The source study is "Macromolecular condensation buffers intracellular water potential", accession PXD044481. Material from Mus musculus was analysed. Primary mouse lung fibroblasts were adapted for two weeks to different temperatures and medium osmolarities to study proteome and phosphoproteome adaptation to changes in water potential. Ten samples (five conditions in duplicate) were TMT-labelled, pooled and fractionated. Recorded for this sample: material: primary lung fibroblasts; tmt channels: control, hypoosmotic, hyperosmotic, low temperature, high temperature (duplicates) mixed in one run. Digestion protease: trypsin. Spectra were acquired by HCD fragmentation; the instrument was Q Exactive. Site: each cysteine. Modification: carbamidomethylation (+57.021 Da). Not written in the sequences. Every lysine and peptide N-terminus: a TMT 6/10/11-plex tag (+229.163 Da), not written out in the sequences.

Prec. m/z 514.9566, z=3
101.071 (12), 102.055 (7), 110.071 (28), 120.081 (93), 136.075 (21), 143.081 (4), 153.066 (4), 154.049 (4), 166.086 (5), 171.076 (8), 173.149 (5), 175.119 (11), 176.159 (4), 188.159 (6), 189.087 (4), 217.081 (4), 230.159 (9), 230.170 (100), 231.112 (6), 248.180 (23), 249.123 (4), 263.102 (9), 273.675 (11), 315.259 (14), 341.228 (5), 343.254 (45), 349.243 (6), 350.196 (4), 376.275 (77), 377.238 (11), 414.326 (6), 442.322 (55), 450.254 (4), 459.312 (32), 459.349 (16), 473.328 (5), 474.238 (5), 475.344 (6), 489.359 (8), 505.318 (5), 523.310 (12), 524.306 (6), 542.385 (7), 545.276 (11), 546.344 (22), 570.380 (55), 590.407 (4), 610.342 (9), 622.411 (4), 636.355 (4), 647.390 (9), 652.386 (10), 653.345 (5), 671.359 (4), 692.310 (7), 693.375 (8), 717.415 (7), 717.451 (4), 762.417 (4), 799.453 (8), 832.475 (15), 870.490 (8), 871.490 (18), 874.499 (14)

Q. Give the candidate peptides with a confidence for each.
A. LVQFDTSM(+15.99)K - firm, 99%

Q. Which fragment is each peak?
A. 376.275 is y(1) +K | 523.310 is y(2) +M(+15.99) | 610.342 is y(3) +S | 343.254 is b(1) +L | 442.322 is b(2) +V | 570.380 is b(3) +Q | 717.451 is b(4) +F | 832.475 is b(5) +D | 459.312 is y(2)-64 | 546.344 is y(3)-64 | 647.390 is y(4)-64 | 693.375 is y(4)-18 | 762.417 is y(5)-64 | 315.259 is a(1) | 414.326 is a(2) | 542.385 is a(3) | 171.076 is internal-TS-18 | 189.087 is internal-TS | 217.081 is internal-DT | 263.102 is internal-FD | 101.071 is immonium Q | 120.081 is immonium F | 230.170 is whole tag

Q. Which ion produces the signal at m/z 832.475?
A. The ion b(5) gives the peak at m/z 832.475; it corresponds to the first 5 residues (LVQFD), charge 1+.

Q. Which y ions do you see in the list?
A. y1, y2 and y3.